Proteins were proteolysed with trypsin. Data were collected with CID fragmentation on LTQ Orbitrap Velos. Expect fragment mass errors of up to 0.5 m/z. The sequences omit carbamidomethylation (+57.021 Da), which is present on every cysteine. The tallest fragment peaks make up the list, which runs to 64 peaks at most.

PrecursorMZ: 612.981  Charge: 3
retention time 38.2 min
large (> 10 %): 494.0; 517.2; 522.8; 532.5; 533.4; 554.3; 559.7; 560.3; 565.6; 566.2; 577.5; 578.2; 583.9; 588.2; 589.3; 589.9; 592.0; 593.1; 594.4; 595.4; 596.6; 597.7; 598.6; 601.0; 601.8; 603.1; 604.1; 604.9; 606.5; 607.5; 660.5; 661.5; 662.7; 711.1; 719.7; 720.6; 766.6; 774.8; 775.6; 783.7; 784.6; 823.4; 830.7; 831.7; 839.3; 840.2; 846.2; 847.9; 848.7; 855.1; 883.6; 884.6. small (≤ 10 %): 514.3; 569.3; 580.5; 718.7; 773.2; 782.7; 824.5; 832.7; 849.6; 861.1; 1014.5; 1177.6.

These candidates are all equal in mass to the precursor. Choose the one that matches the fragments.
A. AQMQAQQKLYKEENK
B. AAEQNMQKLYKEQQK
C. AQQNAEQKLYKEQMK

B; AAEQNMQKLYKEQQK.

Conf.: very high
Marked peaks:
m/z 847.9: y13^2+
m/z 783.7: y12^2+
m/z 719.7: y11^2+
m/z 589.3: b10^2+
m/z 662.7: y10^2+
m/z 846.2: b14^2+
m/z 660.5: y5
m/z 823.4: y6
m/z 883.6: y14^2+
m/z 661.5: y5 iso1
m/z 514.3: b5
m/z 773.2: b7
m/z 824.5: y6 iso1
m/z 1014.5: b9
m/z 1177.6: b10